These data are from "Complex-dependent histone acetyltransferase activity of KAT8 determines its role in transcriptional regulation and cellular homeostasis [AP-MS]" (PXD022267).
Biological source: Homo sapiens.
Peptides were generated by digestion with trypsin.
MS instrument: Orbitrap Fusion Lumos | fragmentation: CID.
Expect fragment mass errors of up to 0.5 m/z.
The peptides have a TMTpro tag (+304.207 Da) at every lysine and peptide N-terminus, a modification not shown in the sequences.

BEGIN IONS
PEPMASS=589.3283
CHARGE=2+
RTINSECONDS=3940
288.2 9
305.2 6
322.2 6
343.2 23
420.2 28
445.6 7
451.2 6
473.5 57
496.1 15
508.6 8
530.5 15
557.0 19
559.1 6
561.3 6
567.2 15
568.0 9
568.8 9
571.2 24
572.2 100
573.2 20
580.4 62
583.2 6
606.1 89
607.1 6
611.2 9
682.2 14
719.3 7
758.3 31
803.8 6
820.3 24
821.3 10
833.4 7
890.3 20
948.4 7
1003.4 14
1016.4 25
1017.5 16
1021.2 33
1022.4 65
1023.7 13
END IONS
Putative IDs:
- DADINGLR, near certain, 99%
PTMs: only the fixed ones; Molecular formula: C43[13C]7H85N13[15N]2O17; Theoretical neutral mass: 1176.6423 Da; Mass error: -0.2 ppm; Backbone bonds with an ion: 6 of 7; Protein's organism: Homo sapiens; Observed mass: 1176.642 Da; Termini: one end was not made by the enzyme; Order taken from the database: A2-D3
Assignments: {"288.2": "y2", "420.2": "b1", "572.2": "y5", "573.2": "y5 M+1", "580.4": "p-H2O^2+", "606.1": "b3", "607.1": "b3 M+1", "719.3": "b4", "758.3": "y7", "833.4": "b5", "890.3": "b6", "1003.4": "b7"}